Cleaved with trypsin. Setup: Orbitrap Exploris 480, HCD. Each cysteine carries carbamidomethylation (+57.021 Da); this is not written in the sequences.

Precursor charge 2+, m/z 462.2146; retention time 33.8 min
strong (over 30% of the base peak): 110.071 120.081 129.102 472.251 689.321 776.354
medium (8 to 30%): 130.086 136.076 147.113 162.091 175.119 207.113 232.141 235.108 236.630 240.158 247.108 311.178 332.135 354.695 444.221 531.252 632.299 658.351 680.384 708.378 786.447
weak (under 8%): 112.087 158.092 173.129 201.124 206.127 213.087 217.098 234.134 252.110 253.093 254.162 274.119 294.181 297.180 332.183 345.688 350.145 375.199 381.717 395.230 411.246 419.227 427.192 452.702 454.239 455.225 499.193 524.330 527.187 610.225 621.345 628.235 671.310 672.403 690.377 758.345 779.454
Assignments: 175.119 -> y1, 232.141 -> y2, 444.221 -> y4, 531.252 -> y5, 632.299 -> y6, 689.321 -> y7, 776.354 -> y8, 235.108 -> b2, 158.092 -> y1-NH3, 427.192 -> y4-NH3, 671.310 -> y7-H2O, 758.345 -> y8-H2O, 217.098 -> b2-H2O, 274.119 -> b3-H2O, 207.113 -> a2, 213.087 -> internal PD, 112.087 -> imm. R-NH3, 120.081 -> imm. F
First choice: FSGTSPDGR
Confidence in the match: 99%
Modifications: none
Elemental formula: C38H58N12O15
Calculated monoisotopic mass: 922.4145 Da
Mass error: +0.2 ppm
Share of listed intensity explained: 42%
Measured neutral mass: 922.415 Da